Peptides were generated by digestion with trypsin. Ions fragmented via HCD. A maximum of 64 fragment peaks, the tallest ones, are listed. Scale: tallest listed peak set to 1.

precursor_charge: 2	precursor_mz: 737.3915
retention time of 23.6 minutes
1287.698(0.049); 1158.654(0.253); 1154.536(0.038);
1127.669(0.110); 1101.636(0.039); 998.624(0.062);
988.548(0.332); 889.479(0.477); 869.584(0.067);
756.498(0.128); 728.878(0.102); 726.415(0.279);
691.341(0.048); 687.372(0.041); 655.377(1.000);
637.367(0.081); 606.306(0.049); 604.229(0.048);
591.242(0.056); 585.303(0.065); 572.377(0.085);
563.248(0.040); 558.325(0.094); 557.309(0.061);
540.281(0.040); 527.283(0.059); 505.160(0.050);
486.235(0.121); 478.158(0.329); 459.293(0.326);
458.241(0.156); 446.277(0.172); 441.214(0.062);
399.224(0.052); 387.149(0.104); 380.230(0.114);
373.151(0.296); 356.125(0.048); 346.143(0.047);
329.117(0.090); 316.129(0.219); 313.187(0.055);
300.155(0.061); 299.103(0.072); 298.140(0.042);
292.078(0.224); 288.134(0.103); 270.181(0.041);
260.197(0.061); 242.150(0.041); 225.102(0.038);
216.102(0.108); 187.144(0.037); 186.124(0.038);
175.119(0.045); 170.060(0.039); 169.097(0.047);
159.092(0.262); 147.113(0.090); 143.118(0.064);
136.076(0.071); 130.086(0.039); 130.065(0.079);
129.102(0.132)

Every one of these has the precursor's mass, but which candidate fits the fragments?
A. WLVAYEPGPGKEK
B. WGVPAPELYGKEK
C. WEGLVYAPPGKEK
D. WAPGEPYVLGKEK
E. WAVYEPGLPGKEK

C
Looking at matched b and y ions, we get 3 for A, 2 for B, 13 for C, 2 for D and 3 for E.

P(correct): 0.99
Peak annotations:
- y6, 655.38
- y8, 889.48
- y9, 988.55
- b3, 373.15
- y7, 726.42
- immonium W, 159.09
- y11, 1158.65
- b2, 316.13
- a4, 458.24
- y1-H2O, 129.10
- b4, 486.24
- internal PPGK, 380.23
- a2, 288.13
- p-NH3++, 728.88
- y5, 558.33
- y1, 147.11
- y6-H2O, 637.37
- immonium Y, 136.08
- b5, 585.30
- a5, 557.31
- internal EGL, 300.16
- internal EGLV, 399.22
- y12, 1287.70
- internal AP, 169.10
- internal GLV, 270.18
- y1-NH3, 130.09
- y10, 1101.64
- internal GK, 186.12